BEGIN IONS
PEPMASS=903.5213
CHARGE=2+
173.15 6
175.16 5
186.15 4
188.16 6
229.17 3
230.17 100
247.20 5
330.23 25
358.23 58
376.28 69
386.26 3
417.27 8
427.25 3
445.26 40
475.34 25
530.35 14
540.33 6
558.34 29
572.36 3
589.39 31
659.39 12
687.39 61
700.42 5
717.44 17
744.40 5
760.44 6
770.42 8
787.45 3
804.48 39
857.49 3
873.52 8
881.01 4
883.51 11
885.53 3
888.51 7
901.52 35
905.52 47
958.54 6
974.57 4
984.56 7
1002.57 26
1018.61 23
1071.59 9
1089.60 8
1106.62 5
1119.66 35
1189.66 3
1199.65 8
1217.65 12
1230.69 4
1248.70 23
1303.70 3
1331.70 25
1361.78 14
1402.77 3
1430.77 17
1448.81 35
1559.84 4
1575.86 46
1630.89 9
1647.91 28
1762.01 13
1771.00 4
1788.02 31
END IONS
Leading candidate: [TMT6plex]-QSLETLTSQNVK[TMT6plex]
Certainty: 99%
Next best: none
PTMs: a TMT 6/10/11-plex tag on the N-terminus and a TMT 6/10/11-plex tag on K12
Elemental formula: C72[13C]8H138N18[15N]2O26
Theoretical neutral mass: 1805.0300 Da
Mass error: -1.1 ppm
Bond coverage: 11 of 11
Measured neutral mass: 1805.028 Da
Order not shown by the fragments: none
Fragment matches:
cleaved tag	230.17
a1	330.23
b1	358.23
y1	376.28
a2	417.27
b2-H2O	427.25
b2	445.26
y2	475.34
a3	530.35
b3-H2O	540.33
b3	558.34
y3-NH3	572.36
y3	589.39
a4	659.39
b4	687.39
y4-NH3	700.42
y4	717.44
b5-H2O	770.42
y5-NH3	787.45
y5	804.48
a6	873.52
b6-H2O	883.51
b6	901.52
y6	905.52
a7	974.57
b7-H2O	984.56
b7	1002.57
y7	1018.61
b8-H2O	1071.59
b8	1089.60
y8	1119.66
a9	1189.66
b9-H2O	1199.65
b9	1217.65
y9-H2O	1230.69
y9	1248.70
a10	1303.70
b10	1331.70
y10	1361.78
a11	1402.77
b11	1430.77
y11	1448.81

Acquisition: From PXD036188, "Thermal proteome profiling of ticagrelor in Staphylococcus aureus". The biological source of the sample is Staphylococcus aureus. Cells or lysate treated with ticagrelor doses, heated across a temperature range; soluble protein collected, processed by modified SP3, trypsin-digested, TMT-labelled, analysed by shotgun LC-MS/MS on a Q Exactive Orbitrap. Experimental condition: tmt mix: ticagrelor doses and temperatures (2D thermal proteome profiling). The enzyme used for digestion was trypsin. Tandem mass spectra were obtained on Q Exactive.